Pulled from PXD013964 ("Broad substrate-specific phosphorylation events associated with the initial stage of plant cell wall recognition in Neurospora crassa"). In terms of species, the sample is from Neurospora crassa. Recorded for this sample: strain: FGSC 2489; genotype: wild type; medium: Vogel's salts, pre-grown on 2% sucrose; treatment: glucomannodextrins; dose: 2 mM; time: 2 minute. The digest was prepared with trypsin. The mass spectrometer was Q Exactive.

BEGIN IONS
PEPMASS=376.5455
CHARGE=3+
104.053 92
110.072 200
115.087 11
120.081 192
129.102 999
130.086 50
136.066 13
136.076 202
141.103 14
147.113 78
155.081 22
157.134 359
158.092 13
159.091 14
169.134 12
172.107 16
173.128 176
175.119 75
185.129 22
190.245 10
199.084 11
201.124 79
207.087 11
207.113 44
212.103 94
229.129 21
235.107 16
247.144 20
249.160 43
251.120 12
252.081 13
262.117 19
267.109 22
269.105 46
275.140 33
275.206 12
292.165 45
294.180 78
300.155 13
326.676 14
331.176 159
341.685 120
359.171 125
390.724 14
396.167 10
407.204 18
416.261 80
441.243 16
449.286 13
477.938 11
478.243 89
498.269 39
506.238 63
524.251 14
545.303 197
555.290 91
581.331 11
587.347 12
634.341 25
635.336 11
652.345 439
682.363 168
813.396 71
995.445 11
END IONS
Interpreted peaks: 120.08 -> imm F; 129.10 -> y1-H2O; 130.09 -> y1-NH3; 136.08 -> imm Y; 147.11 -> y1; 157.13 -> a2; 185.13 -> b2; 212.10 -> int(PGG); 262.12 -> int(GGF); 294.18 -> y2; 326.68 -> y6++; 359.17 -> int(PGGF); 390.72 -> y7++; 441.24 -> y3; 498.27 -> y4; 506.24 -> int(PGGFF); 555.29 -> y5; 652.35 -> y6
Peptide candidates:
  ALYKPGGFFK 99%
PTMs: none
Formula: C57H82N12O12
Theoretical neutral mass: 1126.6175 Da
Error: -2.5 ppm
Backbone bonds with an ion: 8 of 9
Protein: Bystin (NCU08323, Q7SA65)